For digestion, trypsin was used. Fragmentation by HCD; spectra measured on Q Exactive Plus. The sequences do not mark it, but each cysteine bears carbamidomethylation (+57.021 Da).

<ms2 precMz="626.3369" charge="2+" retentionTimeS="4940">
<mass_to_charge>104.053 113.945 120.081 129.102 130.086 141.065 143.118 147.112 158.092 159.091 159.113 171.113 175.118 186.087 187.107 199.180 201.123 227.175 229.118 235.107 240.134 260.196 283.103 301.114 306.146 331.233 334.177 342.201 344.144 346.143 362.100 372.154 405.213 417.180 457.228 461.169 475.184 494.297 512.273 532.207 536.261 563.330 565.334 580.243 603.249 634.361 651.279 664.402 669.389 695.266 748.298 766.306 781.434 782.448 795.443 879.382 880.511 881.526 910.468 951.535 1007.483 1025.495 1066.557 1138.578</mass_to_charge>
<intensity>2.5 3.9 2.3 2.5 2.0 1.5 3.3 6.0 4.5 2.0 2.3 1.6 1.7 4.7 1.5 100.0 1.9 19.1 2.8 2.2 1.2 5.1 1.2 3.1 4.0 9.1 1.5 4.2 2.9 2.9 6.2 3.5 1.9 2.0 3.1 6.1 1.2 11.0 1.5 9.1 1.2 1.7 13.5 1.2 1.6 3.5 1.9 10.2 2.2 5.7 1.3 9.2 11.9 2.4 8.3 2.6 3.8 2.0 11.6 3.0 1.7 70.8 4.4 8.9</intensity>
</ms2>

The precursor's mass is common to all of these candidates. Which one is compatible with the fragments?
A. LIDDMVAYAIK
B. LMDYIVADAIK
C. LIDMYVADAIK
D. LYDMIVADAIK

A
Match counts for b and y ions: 13 for A, 4 for B, 8 for C and 4 for D.

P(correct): 0.99
Annotation: 199.18: a2 | 1025.50: y9 | 227.18: b2 | 565.33: y5 | 910.47: y8 | 494.30: y4 | 664.40: y6 | 331.23: y3 | 1138.58: y10 | 795.44: y7 | 362.10: internal-DDM | 461.17: internal-DDMV | 147.11: y1 | 260.20: y2 | 342.20: b3 | 306.15: internal-AYA | 143.12: internal-VA-CO | 457.23: b4 | 344.14: internal-IDD | 346.14: internal-DMV | 229.12: internal-ID | 104.05: imm M | 129.10: y1-H2O | 235.11: internal-AY | 417.18: internal-DMVA | 130.09: y1-NH3 | 405.21: internal-VAYA | 201.12: internal-ID-CO | 1007.48: y9-H2O | 171.11: internal-VA | 334.18: internal-VAY | 475.18: internal-IDDM